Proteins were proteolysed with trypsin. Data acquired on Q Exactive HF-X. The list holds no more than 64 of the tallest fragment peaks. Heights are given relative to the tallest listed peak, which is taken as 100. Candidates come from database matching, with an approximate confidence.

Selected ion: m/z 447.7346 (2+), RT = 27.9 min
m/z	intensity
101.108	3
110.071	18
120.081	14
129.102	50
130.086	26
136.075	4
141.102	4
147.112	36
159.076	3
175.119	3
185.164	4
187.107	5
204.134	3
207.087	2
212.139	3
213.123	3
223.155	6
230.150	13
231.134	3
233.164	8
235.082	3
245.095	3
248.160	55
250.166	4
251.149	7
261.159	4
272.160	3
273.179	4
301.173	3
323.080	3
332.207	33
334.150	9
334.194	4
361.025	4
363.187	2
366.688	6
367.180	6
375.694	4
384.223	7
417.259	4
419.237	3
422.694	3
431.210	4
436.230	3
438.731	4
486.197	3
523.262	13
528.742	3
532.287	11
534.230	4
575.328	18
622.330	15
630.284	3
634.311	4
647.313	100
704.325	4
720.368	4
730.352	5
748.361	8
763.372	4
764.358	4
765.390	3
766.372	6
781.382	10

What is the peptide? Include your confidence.
- LFRDDTK, probability 0.90

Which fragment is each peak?
y1 = 147.112, y2 = 248.160, y3 = 363.187, y5 = 634.311, y6 = 781.382, b2 = 261.159, b3 = 417.259, b4 = 532.287, b5 = 647.313, b6 = 748.361, y1-H2O = 129.102, y1-NH3 = 130.086, y2-H2O = 230.150, y2-NH3 = 231.134, y6-H2O = 763.372, y6-NH3 = 764.358, b5-NH3 = 630.284, b6-H2O = 730.352, a2 = 233.164, a6 = 720.368, parent-H2O++ = 438.731, internal FRDD = 534.230, immonium K = 101.108, immonium F = 120.081